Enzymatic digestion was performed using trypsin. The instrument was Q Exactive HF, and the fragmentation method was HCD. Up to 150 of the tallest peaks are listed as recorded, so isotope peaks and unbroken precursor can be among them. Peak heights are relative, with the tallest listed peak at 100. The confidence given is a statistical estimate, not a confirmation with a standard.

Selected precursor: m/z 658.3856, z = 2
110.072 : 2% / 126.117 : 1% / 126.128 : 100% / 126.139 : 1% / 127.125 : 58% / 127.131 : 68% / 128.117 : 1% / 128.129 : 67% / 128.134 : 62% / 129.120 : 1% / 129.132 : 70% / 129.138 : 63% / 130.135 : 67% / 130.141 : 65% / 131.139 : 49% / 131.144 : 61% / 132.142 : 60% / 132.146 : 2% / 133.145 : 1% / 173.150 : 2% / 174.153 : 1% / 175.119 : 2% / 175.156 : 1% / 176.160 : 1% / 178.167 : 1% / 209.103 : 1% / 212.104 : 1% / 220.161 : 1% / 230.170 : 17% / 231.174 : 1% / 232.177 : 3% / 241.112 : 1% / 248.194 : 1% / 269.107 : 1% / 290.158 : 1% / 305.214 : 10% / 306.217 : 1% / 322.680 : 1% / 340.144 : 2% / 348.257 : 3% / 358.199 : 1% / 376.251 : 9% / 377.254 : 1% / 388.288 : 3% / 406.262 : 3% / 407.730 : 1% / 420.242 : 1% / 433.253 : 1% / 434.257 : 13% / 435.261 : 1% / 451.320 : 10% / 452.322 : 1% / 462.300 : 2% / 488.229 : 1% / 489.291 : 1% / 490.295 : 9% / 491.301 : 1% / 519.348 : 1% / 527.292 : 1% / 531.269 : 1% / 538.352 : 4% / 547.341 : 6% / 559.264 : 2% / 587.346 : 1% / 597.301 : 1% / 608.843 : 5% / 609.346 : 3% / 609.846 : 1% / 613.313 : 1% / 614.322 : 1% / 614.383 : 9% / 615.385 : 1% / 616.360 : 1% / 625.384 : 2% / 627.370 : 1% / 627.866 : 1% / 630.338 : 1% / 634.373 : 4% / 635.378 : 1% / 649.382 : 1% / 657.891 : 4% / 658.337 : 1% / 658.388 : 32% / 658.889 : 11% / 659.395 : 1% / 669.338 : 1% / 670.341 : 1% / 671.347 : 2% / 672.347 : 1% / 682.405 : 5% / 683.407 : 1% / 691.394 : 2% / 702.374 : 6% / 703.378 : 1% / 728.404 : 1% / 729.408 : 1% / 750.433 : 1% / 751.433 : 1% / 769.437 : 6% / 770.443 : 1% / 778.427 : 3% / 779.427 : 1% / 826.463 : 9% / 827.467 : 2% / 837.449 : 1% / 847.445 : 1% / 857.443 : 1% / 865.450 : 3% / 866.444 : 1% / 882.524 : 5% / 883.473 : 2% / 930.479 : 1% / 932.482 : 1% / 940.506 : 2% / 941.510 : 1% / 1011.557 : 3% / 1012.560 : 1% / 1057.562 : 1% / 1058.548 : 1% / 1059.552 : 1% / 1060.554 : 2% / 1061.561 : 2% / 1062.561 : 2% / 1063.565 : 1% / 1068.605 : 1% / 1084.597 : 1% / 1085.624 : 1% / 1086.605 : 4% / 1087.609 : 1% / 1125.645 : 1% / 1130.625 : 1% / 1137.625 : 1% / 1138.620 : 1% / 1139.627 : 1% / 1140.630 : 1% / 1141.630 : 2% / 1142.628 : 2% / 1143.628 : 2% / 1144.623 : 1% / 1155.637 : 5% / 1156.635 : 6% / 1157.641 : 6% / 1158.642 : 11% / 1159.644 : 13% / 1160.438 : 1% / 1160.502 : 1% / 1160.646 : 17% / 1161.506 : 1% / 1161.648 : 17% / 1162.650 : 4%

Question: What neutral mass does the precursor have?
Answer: It is 1314.757 Da, since (m/z − 1.00728) × 2 gives that value.

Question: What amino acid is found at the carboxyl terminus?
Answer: K (lysine).

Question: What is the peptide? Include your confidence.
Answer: [TMTpro]-ELSGSSK[TMTpro] (very likely)

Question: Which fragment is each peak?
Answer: 126.117 = reporter ion, 126.128 = reporter ion, 127.125 = reporter ion, 127.131 = reporter ion, 128.129 = reporter ion, 128.134 = reporter ion, 129.132 = reporter ion, 129.138 = reporter ion, 130.135 = reporter ion, 130.141 = reporter ion, 131.139 = reporter ion, 131.144 = reporter ion, 132.142 = reporter ion, 132.146 = reporter ion, 133.145 = reporter ion, 305.214 = tag ion, 306.217 = tag ion isotope, 406.262 = a1, 433.253 = y6-NH3++, 434.257 = b1, 435.261 = b1 isotope, 451.320 = y1, 452.322 = y1 isotope, 519.348 = a2, 538.352 = y2, 547.341 = b2, 616.360 = b3-H2O, 625.384 = y3, 634.373 = b3, 635.378 = b3 isotope, 649.382 = precursor-H2O++, 658.388 = precursor++, 658.889 = precursor++ isotope, 659.395 = precursor++ 2nd isotope, 682.405 = y4, 683.407 = y4 isotope, 691.394 = b4, 750.433 = a5, 751.433 = a5 isotope, 769.437 = y5, 770.443 = y5 isotope, 778.427 = b5, 779.427 = b5 isotope, 847.445 = b6-H2O, 882.524 = y6

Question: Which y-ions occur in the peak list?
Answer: y1, y2, y3, y4, y5 and y6.

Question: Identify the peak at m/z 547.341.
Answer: The peak at m/z 547.341 belongs to b2, i.e. the first 2 residues (EL), charge 1+.

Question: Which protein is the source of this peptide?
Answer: Membrane-associated protein VIPP1, chloroplastic (VIPP1, O80796), residues 286 to 292; number of other genes with the same peptide: 9.